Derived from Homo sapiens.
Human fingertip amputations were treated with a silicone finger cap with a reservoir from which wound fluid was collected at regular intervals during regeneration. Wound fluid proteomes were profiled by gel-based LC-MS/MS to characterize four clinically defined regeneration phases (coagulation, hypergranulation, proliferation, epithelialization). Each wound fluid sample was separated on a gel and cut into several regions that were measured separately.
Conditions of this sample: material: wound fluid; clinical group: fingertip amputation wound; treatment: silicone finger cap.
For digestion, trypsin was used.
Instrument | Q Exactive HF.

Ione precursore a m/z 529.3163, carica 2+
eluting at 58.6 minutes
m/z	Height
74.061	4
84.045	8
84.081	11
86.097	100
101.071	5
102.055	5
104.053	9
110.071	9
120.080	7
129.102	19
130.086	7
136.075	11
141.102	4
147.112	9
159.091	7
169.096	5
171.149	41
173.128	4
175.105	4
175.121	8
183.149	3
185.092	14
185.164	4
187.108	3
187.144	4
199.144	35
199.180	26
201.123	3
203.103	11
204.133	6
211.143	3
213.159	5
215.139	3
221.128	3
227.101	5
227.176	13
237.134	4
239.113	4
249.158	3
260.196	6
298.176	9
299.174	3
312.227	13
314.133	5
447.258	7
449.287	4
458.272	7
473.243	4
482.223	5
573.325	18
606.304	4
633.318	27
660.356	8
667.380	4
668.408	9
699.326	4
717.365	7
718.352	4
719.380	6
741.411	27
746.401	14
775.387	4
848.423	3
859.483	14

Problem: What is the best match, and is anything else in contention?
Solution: VVLIGESGVGK [99%]

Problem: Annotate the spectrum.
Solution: 147.112 [y1] | 204.133 [y2] | 447.258 [y5] | 633.318 [y7] | 746.401 [y8] | 859.483 [y9] | 199.144 [b2] | 312.227 [b3] | 129.102 [y1-H2O] | 130.086 [y1-NH3] | 187.108 [y2-NH3] | 171.149 [a2] | 185.164 [int(VL-CO)] | 199.180 [int(LI-CO)] | 213.159 [int(VL)] | 227.176 [int(LI)] | 84.045 [immonium E-H2O] | 84.081 [immonium K-NH3] | 86.097 [immonium L/I] | 102.055 [immonium E]

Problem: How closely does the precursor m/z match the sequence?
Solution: The m/z should be 529.3162 in theory, so the error is +0.1 ppm.